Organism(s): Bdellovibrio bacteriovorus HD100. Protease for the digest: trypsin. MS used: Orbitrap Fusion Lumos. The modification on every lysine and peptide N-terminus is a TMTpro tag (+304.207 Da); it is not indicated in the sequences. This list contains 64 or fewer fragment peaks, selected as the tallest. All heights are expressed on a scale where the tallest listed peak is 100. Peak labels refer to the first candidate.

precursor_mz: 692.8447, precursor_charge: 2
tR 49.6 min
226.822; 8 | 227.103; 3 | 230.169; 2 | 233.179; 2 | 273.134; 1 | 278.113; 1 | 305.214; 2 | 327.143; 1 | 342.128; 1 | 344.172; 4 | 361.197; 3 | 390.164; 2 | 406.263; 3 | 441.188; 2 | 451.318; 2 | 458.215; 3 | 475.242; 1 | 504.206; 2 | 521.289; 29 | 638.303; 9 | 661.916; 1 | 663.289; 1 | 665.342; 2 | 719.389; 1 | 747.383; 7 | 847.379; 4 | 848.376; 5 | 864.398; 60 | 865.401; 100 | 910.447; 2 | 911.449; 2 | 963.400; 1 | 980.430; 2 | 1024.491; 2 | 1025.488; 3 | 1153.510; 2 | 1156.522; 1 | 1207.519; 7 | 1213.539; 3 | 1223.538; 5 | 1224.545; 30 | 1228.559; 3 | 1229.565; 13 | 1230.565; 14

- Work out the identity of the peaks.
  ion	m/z
y2 +WR	361.197
y3 +N	475.242
y4 +Y	638.303
y6 +PE	864.398
b1 +T	406.263
b2 +D	521.289
b4 +PE	747.383
b5 +Y	910.447
b6 +N	1024.491
y2-NH3	344.172
y3-NH3	458.215
y6-NH3	847.379
a4	719.389
internal-DPE	342.128
internal-PEY	390.164
internal-PEYN	504.206
tag ion	305.214
b5 isotope	911.449

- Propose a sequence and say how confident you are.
  TDPEYNWR, probability 99%

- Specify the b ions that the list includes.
  b1, b2, b4, b5 and b6.

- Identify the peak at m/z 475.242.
  It is y3 at m/z 475.242: the last 3 residues (NWR), charge 1+.

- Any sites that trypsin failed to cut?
  There are none.

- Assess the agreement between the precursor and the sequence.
  Theory gives m/z 692.8445; the error is then +0.3 ppm.